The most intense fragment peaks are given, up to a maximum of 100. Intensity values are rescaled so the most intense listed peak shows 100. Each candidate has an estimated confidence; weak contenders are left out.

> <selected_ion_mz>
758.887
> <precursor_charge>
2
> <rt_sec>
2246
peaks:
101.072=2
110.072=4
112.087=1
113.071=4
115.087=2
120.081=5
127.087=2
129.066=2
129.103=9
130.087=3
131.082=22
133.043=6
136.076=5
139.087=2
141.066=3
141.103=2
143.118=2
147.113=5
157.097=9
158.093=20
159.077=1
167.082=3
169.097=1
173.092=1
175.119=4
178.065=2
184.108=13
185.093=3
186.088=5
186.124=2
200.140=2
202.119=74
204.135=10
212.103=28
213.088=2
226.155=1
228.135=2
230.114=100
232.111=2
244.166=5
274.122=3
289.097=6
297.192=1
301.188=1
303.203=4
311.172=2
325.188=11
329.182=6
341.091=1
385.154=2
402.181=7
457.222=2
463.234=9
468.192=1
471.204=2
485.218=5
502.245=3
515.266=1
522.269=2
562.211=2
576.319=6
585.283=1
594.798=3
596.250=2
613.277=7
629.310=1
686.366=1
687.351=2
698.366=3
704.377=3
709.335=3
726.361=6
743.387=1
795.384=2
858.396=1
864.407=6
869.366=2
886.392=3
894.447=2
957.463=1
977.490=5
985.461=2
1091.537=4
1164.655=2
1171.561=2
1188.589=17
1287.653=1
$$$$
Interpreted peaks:
ion	m/z
y1	147.113
y2	204.135
y3	303.203
y4	463.234
y5	576.319
y6	704.377
y7	864.407
y8	977.490
y9	1091.537
y10	1188.589
y10++	594.798
y11	1287.653
b1	159.077
b2	230.114
b3	329.182
y1-H2O	129.103
y1-NH3	130.087
y2-H2O	186.124
y6-NH3	687.351
y10-NH3	1171.561
b2-H2O	212.103
b3-H2O	311.172
b5-H2O	522.269
b7-H2O	795.384
a1	131.082
a2	202.119
a3	301.188
int. VG	157.097
int. NL-CO	200.140
int. NL	228.135
int. LC(cam)	274.122
int. C(cam)Q	289.097
int. PNL	325.188
int. LC(cam)Q	402.181
int. PNLC(cam)	485.218
int. LC(cam)QL	515.266
int. C(cam)QLC(cam)	562.211
int. PNLC(cam)Q	613.277
int. PNLC(cam)QL	726.361
Imm-Q	101.072
Imm-C(cam)	133.043
What it could be:
  (cam)-TAVPNLC(cam)QLC(cam)VGK: 85%
Modified residues: carbamidomethylation on the N-terminus, carbamidomethylation on C7 and carbamidomethylation on C10 | Molecular formula: C63H109N19O20S2 | Explained intensity: 75% | Bonds covered: 12 of 12 | Stretches of unproven order: none

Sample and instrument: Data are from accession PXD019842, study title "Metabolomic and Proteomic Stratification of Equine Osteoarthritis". Source organism: Equus caballus. The sample: material: synovial fluid; extract: native (no depletion). The digesting enzyme was trypsin. Note that the instrument was Q Exactive.